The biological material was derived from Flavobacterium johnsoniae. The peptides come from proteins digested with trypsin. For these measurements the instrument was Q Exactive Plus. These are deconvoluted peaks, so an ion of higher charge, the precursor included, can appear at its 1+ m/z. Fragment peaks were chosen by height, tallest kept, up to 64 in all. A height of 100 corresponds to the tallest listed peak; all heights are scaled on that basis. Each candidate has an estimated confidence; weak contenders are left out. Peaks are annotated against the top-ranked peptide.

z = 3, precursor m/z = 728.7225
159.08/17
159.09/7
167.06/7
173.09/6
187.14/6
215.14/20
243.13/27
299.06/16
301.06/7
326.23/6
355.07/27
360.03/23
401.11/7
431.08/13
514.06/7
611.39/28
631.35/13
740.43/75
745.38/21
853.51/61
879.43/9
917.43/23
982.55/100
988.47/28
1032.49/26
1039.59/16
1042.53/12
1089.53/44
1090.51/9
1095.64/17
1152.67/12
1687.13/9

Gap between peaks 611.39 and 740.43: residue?
Here the gap is 129.04, a match for glutamate (E) with its residue mass of 129.04.

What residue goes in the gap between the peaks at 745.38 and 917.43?
It works out to 172.05, which fits aspartate (D) with carbamidomethylation (residue mass 172.05).

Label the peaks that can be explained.
int. TA at 173.09 | int. IT-CO at 187.14 | int. IT at 215.14 | int. IE at 243.13 | b5 at 611.39 | y5 at 631.35 | b6 at 740.43 | y6 at 745.38 | b7 at 853.51 | y7 at 917.43 | b8 at 982.55 | y8 at 988.47 | y9 at 1089.53 | b9 at 1095.64

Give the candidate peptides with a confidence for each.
{"RIELVELEITAD(cam)NNEQIK": "highly likely, 90%"}

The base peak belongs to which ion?
m/z 982.55 = b8; the first 8 residues (RIELVELE), charge 1+.

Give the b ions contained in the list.
b5, b6, b7, b8 and b9.